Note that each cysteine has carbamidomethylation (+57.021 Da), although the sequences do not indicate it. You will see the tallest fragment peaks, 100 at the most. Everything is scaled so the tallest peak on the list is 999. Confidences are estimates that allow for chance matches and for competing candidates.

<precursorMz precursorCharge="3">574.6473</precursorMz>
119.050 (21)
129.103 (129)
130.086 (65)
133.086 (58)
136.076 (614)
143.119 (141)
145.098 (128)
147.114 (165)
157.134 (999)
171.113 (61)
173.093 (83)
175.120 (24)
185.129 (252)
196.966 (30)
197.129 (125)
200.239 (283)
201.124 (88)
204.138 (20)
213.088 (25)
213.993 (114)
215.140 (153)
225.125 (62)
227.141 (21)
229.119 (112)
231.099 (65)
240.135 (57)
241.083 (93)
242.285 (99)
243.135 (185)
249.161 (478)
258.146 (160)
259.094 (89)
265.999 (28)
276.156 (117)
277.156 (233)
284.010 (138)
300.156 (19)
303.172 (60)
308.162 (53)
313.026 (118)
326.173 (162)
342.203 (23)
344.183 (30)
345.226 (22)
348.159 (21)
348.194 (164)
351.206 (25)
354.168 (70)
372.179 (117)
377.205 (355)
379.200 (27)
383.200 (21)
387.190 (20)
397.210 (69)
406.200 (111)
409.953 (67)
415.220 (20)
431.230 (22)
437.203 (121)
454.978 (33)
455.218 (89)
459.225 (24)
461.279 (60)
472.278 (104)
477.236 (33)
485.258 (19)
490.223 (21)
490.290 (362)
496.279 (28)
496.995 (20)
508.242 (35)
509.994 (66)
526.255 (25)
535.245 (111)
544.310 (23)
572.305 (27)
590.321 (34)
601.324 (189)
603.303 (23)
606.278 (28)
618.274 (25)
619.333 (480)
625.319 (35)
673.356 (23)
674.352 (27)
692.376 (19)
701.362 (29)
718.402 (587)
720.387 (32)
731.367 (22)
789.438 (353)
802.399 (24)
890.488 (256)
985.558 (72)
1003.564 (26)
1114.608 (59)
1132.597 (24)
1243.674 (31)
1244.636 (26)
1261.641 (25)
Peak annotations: a2 157.134 | Imm-Y 136.076 | y6 718.402 | y5 619.333 | internal-IY-CO 249.161 | y4 490.290 | y3 377.205 | y7 789.438 | y8 890.488 | b2 185.129 | internal-IY 277.156 | y5-H2O 601.324 | internal-LE 243.135 | y1 147.114 | b3 348.194 | internal-ELT-H2O 326.173 | y2-H2O 258.146 | internal-LT 215.140 | internal-AV-CO 143.119 | y1-H2O 129.103 | internal-TA-CO 145.098 | internal-LT-H2O 197.129 | internal-LEE 372.179 | y2 276.156 | internal-VE 229.119 | internal-YLEE 535.245 | internal-YLE 406.200 | y4-H2O 472.278 | internal-EE-H2O 241.083 | internal-EE 259.094 | internal-VE-CO 201.124 | internal-TA 173.093 | y9-H2O 985.558 | internal-LEE-H2O 354.168 | y1-NH3 130.086 | internal-TE 231.099 | internal-LE-H2O 225.125 | internal-AV 171.113 | b4 461.279 | y10-H2O 1114.608 | b5 590.321 | internal-ELT 344.183 | b5-H2O 572.305 | y11-NH3 1244.636 | y9 1003.564 | internal-TE-H2O 213.088 | internal-VEL 342.203 | internal-ELTA 415.220 | internal-AVE 300.156
Interpretation: AIYLEELTAVELTEK
Probability correct: 0.99
Precursor error: +3.8 ppm; Bond coverage: 13 of 14; Taxon: Homo sapiens; Order taken from the database: A1-I2

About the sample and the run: organism=Homo sapiens. Fragmentation technique: HCD.